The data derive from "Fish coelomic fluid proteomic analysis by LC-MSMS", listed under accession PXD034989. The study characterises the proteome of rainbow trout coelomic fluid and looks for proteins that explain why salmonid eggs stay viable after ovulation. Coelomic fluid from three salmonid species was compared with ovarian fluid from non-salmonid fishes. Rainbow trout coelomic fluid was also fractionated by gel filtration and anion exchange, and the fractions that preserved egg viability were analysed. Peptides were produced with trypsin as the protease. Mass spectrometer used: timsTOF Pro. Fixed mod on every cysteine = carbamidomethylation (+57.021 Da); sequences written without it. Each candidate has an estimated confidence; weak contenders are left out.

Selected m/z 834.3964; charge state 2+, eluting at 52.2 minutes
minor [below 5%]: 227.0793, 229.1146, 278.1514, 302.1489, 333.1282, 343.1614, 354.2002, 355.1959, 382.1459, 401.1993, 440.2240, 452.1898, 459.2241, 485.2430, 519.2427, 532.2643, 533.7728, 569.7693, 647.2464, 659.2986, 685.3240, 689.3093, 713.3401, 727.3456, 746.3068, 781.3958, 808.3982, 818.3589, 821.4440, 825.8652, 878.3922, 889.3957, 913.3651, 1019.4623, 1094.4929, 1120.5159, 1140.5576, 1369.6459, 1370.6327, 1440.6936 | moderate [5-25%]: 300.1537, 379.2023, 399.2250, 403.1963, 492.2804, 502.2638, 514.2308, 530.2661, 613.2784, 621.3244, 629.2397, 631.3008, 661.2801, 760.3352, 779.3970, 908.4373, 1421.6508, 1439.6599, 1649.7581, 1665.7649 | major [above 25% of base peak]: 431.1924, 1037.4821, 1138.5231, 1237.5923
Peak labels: [(1138.52, "y10"), (1037.48, "y9"), (1237.59, "y11"), (431.19, "b4"), (300.15, "b3"), (779.40, "y7"), (908.44, "y8"), (1439.66, "y13"), (530.27, "b5"), (379.20, "y3"), (492.28, "y4"), (403.20, "a4"), (631.30, "b6"), (621.32, "y5"), (502.26, "a5"), (1421.65, "y13-H2O"), (229.11, "b2"), (1120.52, "y10-H2O"), (519.24, "y9^2+"), (401.20, "int. GTEI"), (278.15, "y2"), (569.77, "y10^2+"), (889.40, "b8"), (1019.46, "y9-H2O")]
Best candidate: VEAMVTEEGTEITMK
Reliability: 0.99
Theoretical neutral mass: 1666.7794 Da; Intensity explained: 70%; Cleavages seen: 11 of 14; Neutral mass: 1666.778 Da; Order not fixed by the main ion series: V1-E2, G9-T10, M14-K15